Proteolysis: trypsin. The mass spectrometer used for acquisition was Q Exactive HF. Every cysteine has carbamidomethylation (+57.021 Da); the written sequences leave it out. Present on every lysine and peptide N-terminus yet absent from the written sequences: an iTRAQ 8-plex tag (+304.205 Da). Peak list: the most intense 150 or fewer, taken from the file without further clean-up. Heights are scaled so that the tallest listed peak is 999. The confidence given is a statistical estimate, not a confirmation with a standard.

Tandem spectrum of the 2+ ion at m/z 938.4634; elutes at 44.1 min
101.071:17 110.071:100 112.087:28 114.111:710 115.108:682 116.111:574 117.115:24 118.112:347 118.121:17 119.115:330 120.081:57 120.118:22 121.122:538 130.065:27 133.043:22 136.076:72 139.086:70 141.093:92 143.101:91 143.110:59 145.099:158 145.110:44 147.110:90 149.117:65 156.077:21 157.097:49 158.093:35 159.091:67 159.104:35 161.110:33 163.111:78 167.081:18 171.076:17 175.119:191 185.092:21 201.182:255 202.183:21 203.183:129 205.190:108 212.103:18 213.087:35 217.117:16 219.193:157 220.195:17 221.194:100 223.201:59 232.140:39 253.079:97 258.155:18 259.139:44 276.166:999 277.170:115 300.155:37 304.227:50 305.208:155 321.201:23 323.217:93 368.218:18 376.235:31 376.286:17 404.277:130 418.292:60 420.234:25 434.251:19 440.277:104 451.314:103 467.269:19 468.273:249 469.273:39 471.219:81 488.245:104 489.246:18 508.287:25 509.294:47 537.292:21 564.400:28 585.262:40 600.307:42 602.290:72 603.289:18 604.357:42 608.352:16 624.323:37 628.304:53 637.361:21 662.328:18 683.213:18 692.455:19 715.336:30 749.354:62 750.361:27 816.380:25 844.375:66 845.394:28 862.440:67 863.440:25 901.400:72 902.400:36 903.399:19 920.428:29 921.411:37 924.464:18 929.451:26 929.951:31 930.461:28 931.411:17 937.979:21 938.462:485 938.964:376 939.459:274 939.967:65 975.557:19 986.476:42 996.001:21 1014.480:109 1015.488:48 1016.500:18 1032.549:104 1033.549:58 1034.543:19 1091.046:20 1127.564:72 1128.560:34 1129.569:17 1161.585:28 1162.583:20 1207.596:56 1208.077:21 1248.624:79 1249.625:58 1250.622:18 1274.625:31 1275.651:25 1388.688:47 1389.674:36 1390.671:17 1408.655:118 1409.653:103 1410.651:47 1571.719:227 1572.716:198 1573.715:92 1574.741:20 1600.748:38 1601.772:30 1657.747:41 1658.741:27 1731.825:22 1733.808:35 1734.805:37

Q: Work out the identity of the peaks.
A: 175.12 (y(1) +R); 276.17 (y(2) +T); 488.25 (y(4) +PD); 602.29 (y(5) +N); 749.35 (y(6) +F); 862.44 (y(7) +L); 1032.55 (y(9) +GL); 1161.59 (y(10) +E); 1248.62 (y(11) +S); 1408.66 (y(12) +C); 468.27 (b(1) +Y); 628.30 (b(2) +C); 715.34 (b(3) +S); 844.38 (b(4) +E); 901.40 (b(5) +G); 1014.48 (b(6) +L); 1127.56 (b(7) +L); 1274.63 (b(8) +F); 1388.69 (b(9) +N); 1600.75 (b(11) +PD); 158.09 (y(1)-NH3); 258.16 (y(2)-H2O); 259.14 (y(2)-NH3); 471.22 (y(4)-NH3); 585.26 (y(5)-NH3); 440.28 (a(1)); 600.31 (a(2)); 816.38 (a(4)); 929.45 (precursor-H2O 2+); 938.46 (precursor 2+); 185.09 (int(PD-CO)); 212.10 (int(NP)); 213.09 (int(PD)); 300.16 (int(EGL)); 112.09 (R-NH3 immonium); 133.04 (C(cam) immonium); 136.08 (Y immonium); 114.11 (reporter); 115.11 (reporter); 116.11 (reporter); 117.12 (reporter); 118.11 (reporter); 118.12 (reporter); 119.12 (reporter); 120.12 (reporter); 121.12 (reporter); 277.17 (y(2) isotope); 469.27 (b(1) isotope); 489.25 (y(4) isotope); 603.29 (y(5) isotope); 750.36 (y(6) isotope); 863.44 (y(7) isotope); 902.40 (b(5) isotope); 903.40 (b(5) 2nd isotope); 929.95 (precursor-H2O 2+ isotope); 930.46 (precursor-H2O 2+ 2nd isotope); 938.96 (precursor 2+ isotope); 939.46 (precursor 2+ 2nd isotope); 939.97 (precursor 2+ 3rd isotope); 1015.49 (b(6) isotope); 1016.50 (b(6) 2nd isotope); 1033.55 (y(9) isotope); 1034.54 (y(9) 2nd isotope); 1128.56 (b(7) isotope); 1129.57 (b(7) 2nd isotope); 1162.58 (y(10) isotope); 1249.63 (y(11) isotope); 1250.62 (y(11) 2nd isotope); 1409.65 (y(12) isotope); 1410.65 (y(12) 2nd isotope)

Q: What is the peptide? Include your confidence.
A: YCSEGLLFNPDTR
Chance of being right: 0.99

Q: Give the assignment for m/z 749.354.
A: The peak at m/z 749.354 is y(6): the last 6 residues (FNPDTR), charge 1+.

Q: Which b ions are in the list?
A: b1, b2, b3, b4, b5, b6, b7, b8, b9 and b11.